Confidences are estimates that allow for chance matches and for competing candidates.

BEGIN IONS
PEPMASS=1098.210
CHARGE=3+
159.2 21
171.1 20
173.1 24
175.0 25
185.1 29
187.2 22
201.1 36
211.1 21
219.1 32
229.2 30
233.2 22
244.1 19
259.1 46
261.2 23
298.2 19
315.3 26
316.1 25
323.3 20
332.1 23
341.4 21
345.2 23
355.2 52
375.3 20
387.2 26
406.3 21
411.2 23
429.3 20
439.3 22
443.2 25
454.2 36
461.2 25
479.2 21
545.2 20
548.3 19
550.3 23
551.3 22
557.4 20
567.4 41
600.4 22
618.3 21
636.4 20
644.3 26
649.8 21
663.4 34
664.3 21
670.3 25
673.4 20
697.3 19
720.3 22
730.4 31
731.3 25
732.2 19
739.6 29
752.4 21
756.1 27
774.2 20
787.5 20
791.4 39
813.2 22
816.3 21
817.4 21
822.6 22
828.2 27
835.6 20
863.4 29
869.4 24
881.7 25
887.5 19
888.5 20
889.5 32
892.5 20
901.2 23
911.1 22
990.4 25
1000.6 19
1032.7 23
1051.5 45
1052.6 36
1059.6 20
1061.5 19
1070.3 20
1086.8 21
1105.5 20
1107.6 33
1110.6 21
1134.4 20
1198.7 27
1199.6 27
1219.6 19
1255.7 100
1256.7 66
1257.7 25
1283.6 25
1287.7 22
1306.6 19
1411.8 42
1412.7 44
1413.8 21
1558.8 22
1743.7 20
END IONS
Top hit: AFMEALQAGADISMIGQFGVGFYSAYLVAEK[Label:13C(6)15N(2)] (prob. 0.99)
Molecular formula: C145[13C]6H226N32[15N]2O44S2 | Bond coverage: 17 of 30 | Precursor neutral mass: 3291.608 Da | Stretches of unproven order: A1-F2, M3-E4, A8-A10, I12-Q17, G19-V20, S24-A25, A29-K31
Matched peaks: 201.1 -> b2-H2O | 219.1 -> b2 | 355.2 -> y3 | 454.2 -> y4 | 461.2 -> b4-H2O | 479.2 -> b4 | 550.3 -> b5 | 567.4 -> y5 | 663.4 -> b6 | 730.4 -> y6 | 791.4 -> b7 | 888.5 -> y8 | 990.4 -> b10 | 1051.5 -> y9 | 1052.6 -> y9 13C | 1105.5 -> b11 | 1198.7 -> y10 | 1255.7 -> y11 | 1256.7 -> y11 13C | 1287.7 -> b13-H2O | 1411.8 -> y13 | 1412.7 -> y13 13C | 1558.8 -> y14

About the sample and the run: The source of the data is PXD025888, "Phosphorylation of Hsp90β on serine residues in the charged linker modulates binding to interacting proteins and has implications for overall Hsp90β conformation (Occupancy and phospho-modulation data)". Sample species: Homo sapiens. Data were collected on Orbitrap Fusion. Low-resolution MS/MS; allow 0.5 m/z on fragment masses.